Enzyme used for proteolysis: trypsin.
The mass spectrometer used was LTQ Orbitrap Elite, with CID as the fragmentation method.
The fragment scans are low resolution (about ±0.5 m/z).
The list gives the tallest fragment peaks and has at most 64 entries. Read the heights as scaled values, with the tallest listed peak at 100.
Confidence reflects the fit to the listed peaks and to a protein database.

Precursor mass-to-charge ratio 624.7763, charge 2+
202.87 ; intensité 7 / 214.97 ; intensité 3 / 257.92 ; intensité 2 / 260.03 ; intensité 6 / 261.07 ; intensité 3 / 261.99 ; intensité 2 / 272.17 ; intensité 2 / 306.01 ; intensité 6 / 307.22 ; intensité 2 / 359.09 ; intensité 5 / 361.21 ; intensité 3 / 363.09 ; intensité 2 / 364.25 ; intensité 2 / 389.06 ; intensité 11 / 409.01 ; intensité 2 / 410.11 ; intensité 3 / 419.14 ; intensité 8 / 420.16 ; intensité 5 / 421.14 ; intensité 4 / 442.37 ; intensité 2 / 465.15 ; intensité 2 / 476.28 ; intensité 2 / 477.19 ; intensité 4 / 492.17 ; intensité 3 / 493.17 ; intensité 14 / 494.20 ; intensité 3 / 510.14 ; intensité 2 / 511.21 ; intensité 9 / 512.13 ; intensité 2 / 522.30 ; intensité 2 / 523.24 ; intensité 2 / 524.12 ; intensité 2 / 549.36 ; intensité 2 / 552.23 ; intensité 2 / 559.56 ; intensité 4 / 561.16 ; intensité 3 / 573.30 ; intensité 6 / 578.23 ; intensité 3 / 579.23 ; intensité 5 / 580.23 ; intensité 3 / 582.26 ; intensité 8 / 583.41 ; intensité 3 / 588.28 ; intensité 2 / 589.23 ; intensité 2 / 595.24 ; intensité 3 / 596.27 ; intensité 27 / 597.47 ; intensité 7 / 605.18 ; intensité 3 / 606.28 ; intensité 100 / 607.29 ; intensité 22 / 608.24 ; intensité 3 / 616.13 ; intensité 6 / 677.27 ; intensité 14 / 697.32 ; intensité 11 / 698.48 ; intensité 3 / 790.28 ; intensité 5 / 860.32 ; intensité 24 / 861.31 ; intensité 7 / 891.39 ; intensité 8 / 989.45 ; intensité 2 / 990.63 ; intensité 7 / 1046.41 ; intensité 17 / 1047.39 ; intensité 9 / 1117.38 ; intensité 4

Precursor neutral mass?
1247.538 Da, i.e. (m/z − 1.00728) × 2.

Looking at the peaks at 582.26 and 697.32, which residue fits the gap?
gap=115.06; residue=aspartate (D); residue mass=115.03

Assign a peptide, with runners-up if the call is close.
MAGEYDYLMR
Posterior probability: 0.99
Competing matches: none

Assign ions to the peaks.
202.87 (b2) | 260.03 (b3) | 306.01 (y2) | 389.06 (b4) | 419.14 (y3) | 552.23 (b5) | 582.26 (y4) | 583.41 (y4 M+1) | 697.32 (y5) | 698.48 (y5 M+1) | 860.32 (y6) | 861.31 (y6 M+1) | 989.45 (y7) | 1046.41 (y8) | 1047.39 (y8 M+1) | 1117.38 (y9)

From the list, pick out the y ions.
y2, y3, y4, y5, y6, y7, y8 and y9.

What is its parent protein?
DNA-binding transcriptional activator DecR (decR, P0ACJ7), residues 99 to 108.

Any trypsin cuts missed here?
None.